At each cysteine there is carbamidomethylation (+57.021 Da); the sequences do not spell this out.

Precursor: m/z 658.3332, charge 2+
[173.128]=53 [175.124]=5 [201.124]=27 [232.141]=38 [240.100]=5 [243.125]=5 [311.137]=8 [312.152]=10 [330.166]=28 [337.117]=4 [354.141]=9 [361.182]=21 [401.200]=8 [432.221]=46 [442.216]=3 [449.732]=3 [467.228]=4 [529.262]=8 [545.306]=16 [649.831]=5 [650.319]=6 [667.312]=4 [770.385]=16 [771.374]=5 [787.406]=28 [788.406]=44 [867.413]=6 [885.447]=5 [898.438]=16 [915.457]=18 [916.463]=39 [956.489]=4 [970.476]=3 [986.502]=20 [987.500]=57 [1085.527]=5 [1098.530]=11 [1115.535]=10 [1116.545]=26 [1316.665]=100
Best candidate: SLEAQQNLAEGR
Certainty: confident
Alternatives: none found
Precursor error: -0.7 ppm; Matched intensity: 54%
What each peak is: 232.141 (y2) | 361.182 (y3) | 432.221 (y4) | 545.306 (y5) | 787.406 (y7) | 915.457 (y8) | 986.502 (y9) | 1115.535 (y10) | 201.124 (b2) | 330.166 (b3) | 401.200 (b4) | 529.262 (b5) | 771.374 (b7) | 770.385 (y7-NH3) | 898.438 (y8-NH3) | 1098.530 (y10-NH3) | 312.152 (b3-H2O) | 867.413 (b8-NH3) | 173.128 (a2) | 649.831 (parent-NH3++)

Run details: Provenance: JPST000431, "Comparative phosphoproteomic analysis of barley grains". Sample conditions: organism: Hordeum vulgare; material: seed embryo; extract: phosphopeptide enrichment (HAMMOC). Peptides were produced with trypsin as the protease. The data come from TripleTOF 5600.